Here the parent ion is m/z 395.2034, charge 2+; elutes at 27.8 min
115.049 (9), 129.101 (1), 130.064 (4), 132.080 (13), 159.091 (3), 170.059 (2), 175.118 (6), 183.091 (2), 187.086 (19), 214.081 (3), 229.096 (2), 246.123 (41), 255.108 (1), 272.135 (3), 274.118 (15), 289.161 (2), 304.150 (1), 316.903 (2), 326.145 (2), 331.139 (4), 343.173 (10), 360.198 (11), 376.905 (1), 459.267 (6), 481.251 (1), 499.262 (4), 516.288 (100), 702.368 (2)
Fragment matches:
m/z 516.288: y5
m/z 246.123: a2
m/z 274.118: b2
m/z 360.198: y3
m/z 343.173: y3-NH3
m/z 459.267: y4
m/z 175.118: y1
m/z 499.262: y5-NH3
m/z 331.139: b3
m/z 159.091: Imm-W
m/z 272.135: y2-NH3
m/z 702.368: y6
m/z 289.161: y2
Peptide: SWGVANR (confidence 99%)
PTMs: none
Bond coverage: 6 of 6
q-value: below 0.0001
Order taken from the database: none

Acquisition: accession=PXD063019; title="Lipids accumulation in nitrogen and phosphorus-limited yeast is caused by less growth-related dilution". The study covers Yarrowia lipolytica and Rhodotorula toruloides. Recorded for this sample: strain: IFO0880; material: cells; method: label-free data-dependent acquisition, Orbitrap Fusion Lumos. Protein cleavage by trypsin. These are HCD spectra.